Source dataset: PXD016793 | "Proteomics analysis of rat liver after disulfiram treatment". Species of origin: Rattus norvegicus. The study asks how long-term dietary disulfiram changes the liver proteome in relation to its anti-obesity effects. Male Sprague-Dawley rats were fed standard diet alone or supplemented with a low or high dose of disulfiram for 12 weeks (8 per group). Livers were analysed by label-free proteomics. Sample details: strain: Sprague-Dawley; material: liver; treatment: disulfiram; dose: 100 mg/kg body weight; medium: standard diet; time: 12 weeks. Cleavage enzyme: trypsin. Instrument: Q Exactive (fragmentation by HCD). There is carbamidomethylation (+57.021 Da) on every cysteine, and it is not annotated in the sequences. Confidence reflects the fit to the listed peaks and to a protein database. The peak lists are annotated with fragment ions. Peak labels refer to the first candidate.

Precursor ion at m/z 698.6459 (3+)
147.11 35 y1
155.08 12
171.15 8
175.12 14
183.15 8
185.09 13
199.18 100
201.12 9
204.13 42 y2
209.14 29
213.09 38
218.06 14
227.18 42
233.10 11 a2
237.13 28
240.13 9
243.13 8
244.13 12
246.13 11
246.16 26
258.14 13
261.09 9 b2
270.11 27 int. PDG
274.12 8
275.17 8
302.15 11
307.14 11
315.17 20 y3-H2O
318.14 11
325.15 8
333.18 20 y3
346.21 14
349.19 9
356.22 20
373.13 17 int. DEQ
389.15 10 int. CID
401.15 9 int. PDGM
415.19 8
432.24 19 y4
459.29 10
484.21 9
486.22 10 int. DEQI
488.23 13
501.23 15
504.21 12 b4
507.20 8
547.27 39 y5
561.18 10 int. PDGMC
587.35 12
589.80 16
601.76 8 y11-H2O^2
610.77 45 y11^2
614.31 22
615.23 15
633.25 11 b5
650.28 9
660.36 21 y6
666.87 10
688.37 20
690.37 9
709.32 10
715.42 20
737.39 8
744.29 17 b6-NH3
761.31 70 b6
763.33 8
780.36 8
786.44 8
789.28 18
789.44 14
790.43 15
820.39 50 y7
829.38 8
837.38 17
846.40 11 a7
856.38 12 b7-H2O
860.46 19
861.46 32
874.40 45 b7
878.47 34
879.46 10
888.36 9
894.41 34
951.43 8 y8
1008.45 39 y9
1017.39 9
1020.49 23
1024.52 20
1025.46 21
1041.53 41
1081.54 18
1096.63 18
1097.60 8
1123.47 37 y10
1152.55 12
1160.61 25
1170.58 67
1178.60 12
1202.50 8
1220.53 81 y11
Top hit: MEKDEQIPDGMCIDVEGK - 0.99
Theoretical neutral mass: 2092.9115 Da
Matched intensity: 38%
Cleavages seen: 15 of 17
From protein: Regucalcin (Rgn, Q03336)
Position in protein: 196-213
Measured neutral mass: 2092.916 Da
Order not fixed by the main ion series: M1-E2, K3-D4